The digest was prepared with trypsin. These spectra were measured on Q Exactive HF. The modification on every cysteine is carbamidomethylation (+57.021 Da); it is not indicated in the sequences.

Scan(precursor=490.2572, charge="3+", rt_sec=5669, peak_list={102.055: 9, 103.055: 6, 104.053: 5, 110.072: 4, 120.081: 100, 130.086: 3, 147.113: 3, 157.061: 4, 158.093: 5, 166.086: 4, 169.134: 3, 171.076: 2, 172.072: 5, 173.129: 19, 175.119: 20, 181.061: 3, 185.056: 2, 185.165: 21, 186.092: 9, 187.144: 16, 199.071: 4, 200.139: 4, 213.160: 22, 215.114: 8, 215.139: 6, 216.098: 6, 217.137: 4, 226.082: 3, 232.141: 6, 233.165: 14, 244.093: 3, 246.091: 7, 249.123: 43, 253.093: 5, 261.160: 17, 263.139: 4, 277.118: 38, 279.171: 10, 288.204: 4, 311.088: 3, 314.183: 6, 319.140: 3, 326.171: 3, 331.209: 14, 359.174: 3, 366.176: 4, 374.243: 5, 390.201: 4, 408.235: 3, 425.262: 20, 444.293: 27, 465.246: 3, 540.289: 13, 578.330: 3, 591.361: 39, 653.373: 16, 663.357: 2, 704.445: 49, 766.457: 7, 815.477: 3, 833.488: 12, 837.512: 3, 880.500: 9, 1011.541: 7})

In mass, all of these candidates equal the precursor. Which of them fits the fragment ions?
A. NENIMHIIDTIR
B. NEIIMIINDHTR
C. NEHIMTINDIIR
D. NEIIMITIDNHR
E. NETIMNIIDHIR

Option E. Ion matches (b and y): 3 for A, 2 for B, 3 for C, 2 for D and 9 for E.

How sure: near certain, 99%
What each peak is:
- y3+, 425.262
- y1+, 175.119
- y5+, 653.373
- y4+, 540.289
- E immonium, 102.055
- y7+, 880.500
- y8+, 1011.541
- y6+, 766.457
- a2+, 216.098
- y1-NH3+, 158.093
- M immonium, 104.053
- H immonium, 110.072
- y2+, 288.204
- b2-H2O+, 226.082
- b2+, 244.093
- y3-NH3+, 408.235
Probably mixed in: FELFIVGR (2+), giving y2+ 232.141, b2+ 277.118, y3+ 331.209, b3+ 390.201, y4+ 444.293, y5+ 591.361, y6+ 704.445, y7+ 833.488